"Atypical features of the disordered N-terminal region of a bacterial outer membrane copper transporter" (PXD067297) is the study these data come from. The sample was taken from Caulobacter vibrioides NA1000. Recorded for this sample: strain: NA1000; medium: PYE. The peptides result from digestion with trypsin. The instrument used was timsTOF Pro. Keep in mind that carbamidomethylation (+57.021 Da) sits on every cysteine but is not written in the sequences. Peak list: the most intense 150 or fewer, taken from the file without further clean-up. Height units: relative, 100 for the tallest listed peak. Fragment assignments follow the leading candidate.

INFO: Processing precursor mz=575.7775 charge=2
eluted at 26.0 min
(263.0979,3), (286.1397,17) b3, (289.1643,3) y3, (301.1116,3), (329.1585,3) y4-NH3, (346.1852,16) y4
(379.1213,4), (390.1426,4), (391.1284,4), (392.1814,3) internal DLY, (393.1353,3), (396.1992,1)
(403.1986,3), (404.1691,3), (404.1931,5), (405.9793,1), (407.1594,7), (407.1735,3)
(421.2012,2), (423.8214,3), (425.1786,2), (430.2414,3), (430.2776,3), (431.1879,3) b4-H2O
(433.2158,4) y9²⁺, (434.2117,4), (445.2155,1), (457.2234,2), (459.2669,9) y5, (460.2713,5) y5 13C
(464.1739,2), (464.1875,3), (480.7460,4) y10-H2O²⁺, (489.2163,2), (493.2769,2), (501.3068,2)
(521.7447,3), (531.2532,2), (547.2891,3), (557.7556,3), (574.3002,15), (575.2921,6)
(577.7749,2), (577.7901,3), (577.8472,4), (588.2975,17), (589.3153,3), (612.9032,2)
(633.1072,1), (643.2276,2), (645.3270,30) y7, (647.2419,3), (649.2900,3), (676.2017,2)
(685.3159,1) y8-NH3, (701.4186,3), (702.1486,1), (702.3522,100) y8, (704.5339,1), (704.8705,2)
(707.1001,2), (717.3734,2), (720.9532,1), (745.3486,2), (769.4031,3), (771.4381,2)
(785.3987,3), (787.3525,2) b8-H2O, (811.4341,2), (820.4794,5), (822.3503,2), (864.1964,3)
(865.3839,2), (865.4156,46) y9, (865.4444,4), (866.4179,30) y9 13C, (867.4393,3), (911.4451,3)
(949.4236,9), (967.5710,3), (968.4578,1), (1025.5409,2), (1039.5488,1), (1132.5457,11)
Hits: {"GDLYGADLGGGR": 0.99}
PTMs: none
Molecular formula: C48H75N15O18
Precursor error: -0.9 ppm
Backbone bonds with an ion: 6 of 11
Observed mass: 1149.540 Da
Residues the ladder does not order: G1-L3, A6-D7, G10-R12